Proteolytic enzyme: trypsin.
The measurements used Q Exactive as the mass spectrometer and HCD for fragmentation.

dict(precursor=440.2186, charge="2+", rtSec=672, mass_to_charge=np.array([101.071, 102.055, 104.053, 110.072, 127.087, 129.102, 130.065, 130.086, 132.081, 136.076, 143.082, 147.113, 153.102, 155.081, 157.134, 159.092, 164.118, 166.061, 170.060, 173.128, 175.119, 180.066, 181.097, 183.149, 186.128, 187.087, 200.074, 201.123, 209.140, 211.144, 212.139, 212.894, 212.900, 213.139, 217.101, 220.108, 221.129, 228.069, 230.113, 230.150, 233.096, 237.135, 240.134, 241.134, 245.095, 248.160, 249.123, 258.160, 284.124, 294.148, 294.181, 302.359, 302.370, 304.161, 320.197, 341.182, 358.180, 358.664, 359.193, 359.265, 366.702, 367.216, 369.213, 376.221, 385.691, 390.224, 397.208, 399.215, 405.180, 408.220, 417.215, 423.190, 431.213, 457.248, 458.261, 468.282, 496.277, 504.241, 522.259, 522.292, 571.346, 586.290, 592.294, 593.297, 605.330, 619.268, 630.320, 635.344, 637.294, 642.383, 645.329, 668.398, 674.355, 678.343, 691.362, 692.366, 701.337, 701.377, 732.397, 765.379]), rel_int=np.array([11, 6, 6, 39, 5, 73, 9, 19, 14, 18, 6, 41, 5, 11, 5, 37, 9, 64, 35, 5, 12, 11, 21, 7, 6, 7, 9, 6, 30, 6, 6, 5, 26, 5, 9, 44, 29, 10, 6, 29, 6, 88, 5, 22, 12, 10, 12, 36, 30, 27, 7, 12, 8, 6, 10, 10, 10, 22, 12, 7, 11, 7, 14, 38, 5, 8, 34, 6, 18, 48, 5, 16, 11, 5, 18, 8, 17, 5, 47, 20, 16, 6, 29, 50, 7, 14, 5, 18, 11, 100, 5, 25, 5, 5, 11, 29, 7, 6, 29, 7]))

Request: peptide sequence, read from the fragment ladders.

Given a precursor m/z of 440.2186 and a charge of 2+, the neutral mass equals 878.423 Da.

y series, read from the C-terminus, starting from water plus a proton (19.018):
y1 147.113: +128.095 = K
y2 294.148: +147.035 = M(+15.99)
y3 423.190: +129.042 = E
y4 522.259: +99.069 = V
y5 635.344: +113.085 = L/I
y6 732.397: +97.053 = P
Whole peptide (MH+) minus the last y ion: 147.03 = M(+15.99)

Take a proton (1.007) as the start and read the b series from the N-terminus:
b2 245.095: +244.088 = a gap that may be D + E, or M(+15.99) + P (this step gives no order)
b3 358.180: +113.085 = L/I
b4 457.248: +99.068 = V
b5 586.290: +129.042 = E
What remains between the final b ion and the whole peptide (MH+, less water)? 275.13 = a gap that may be F + Q, or K + M(+15.99) (this step gives no order)

The matched peptide reads M[Oxidation]PLVEM[Oxidation]K and has a calculated mass of 878.424 Da. The mass differences alone cannot distinguish L from I.

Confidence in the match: 0.99
Assignments: Imm-E (102.055); Imm-M (104.053); y1-H2O (129.102); y1-NH3 (130.086); y1 (147.113); b2-CH4SO (181.097); a2 (217.101); y2-CH4SO (230.150); b2 (245.095); y2 (294.148); b3-CH4SO (294.181); b3 (358.180); y3-CH4SO (359.193); y6²⁺ (366.702); y3-H2O (405.180); precursor-CH4SO²⁺ (408.220); y3 (423.190); precursor-H2O²⁺ (431.213); b4 (457.248); y4-CH4SO (458.261); y4 (522.259); b5-CH4SO (522.292); y5-CH4SO (571.346); b5 (586.290); y5 (635.344); y6-CH4SO (668.398); y6 (732.397)